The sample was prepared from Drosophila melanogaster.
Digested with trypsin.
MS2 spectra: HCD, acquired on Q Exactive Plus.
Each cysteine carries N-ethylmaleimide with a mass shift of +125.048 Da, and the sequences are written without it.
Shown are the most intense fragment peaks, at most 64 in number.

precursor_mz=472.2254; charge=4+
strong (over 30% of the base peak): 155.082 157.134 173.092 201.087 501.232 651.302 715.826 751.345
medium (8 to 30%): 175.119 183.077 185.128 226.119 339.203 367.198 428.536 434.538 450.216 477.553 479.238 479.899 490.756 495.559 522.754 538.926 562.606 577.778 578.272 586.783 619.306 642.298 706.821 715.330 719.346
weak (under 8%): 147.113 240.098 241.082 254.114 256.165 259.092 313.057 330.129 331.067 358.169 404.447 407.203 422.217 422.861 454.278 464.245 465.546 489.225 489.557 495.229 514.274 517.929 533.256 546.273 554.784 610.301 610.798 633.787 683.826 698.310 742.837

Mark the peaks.
175.119 y1 +R, 450.216 y3 +M(ox)Q, 578.272 y4 +Q, 715.330 y5 +H, 358.169 y5++, 422.217 y6++ +K, 479.238 y7++ +N, 522.754 y8++ +S, 586.783 y9++ +Q, 651.302 y10++ +E, 434.538 y10+++, 715.826 y11++ +E, 477.553 y11+++, 751.345 y12++ +A, 501.232 y12+++, 538.926 y13+++ +L, 404.447 y13++++, 562.606 y14+++ +A, 201.087 b2 +EA, 514.274 y4-CH4SO, 698.310 y5-NH3, 490.756 y8-CH4SO++, 554.784 y9-CH4SO++, 619.306 y10-CH4SO++, 642.298 y10-H2O++, 683.826 y11-CH4SO++, 706.821 y11-H2O++, 719.346 y12-CH4SO++, 742.837 y12-NH3++, 183.077 b2-H2O, 254.114 b3-H2O, 367.198 b4-H2O, 173.092 a2, 157.134 internal AL-CO, 185.128 internal AL, 241.082 internal EE-H2O, 256.165 internal AAL, 259.092 internal EE, 330.129 internal AEE

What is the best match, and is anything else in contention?
EAALAEEQSNKHQM(ox)QR
Conf.: 99%